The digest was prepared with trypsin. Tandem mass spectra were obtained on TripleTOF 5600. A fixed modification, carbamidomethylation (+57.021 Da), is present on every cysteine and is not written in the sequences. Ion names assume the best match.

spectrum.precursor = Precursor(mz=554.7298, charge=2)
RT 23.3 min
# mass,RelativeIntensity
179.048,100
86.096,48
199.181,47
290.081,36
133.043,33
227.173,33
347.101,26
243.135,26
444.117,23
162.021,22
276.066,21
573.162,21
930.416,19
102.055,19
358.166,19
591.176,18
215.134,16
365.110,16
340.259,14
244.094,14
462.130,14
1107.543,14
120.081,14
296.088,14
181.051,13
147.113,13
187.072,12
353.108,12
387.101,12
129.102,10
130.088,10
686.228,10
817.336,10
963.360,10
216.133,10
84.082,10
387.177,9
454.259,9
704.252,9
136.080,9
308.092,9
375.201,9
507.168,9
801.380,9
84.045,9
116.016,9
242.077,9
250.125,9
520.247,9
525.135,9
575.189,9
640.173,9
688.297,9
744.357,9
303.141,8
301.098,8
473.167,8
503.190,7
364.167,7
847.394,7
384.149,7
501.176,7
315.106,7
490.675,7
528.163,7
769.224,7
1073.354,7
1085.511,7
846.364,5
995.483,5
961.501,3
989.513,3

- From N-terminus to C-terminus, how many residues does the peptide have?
  The peptide is 9 residues long.

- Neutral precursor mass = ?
  In daltons, 1107.445, from (m/z − 1.00728) × 2.

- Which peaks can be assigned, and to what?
  179.048 y1
308.092 y2
365.110 y3
525.135 y4
640.173 y5
769.224 y6
227.173 b2
340.259 b3
744.357 b6
801.380 b7
930.416 b8
290.081 y2-H2O
347.101 y3-H2O
199.181 a2
462.130 internal EDCG
84.045 imm. E-H2O
86.096 imm. L/I
102.055 imm. E
133.043 imm. C(cam)

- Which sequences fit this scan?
  #1 IIIEDCGEC [firm]

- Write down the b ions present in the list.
  b2, b3, b6, b7 and b8.

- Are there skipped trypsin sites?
  None were missed.